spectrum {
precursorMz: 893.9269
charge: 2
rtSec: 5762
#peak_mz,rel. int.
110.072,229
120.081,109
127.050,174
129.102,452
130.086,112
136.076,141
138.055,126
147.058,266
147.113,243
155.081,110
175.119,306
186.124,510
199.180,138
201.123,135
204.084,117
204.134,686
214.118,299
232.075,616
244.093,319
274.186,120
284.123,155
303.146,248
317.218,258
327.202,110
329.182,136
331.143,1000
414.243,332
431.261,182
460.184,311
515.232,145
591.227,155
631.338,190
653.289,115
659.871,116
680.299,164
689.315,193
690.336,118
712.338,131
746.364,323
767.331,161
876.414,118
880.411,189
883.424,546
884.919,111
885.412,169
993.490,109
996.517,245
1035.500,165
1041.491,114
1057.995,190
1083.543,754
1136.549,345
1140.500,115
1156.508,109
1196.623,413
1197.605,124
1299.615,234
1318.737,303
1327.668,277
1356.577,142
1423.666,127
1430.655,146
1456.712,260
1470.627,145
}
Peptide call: C(+71.04)GVEMLSLHDAENIGK - 75%; something else - 25%
Fragment annotation: 110.072 imm. H; 129.102 y1-18; 130.086 y1-17; 147.058 a1; 147.113 y1; 186.124 y2-18; 201.123 int(LS); 204.134 y2; 232.075 b2; 244.093 int(EN); 303.146 a3; 317.218 y3; 331.143 b3; 431.261 y4; 460.184 b4; 591.227 b5; 631.338 y6; 746.364 y7; 883.424 y8; 884.919 parent-18(2+); 885.412 parent-17(2+); 996.517 y9; 1041.491 b9; 1083.543 y10; 1156.508 b10; 1196.623 y11; 1327.668 y12; 1356.577 b12; 1456.712 y13; 1470.627 b13

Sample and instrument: Organism: Mus musculus. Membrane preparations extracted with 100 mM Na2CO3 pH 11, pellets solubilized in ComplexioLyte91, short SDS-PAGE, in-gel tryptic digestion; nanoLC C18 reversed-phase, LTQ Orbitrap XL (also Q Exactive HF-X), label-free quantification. Digestion was done with trypsin.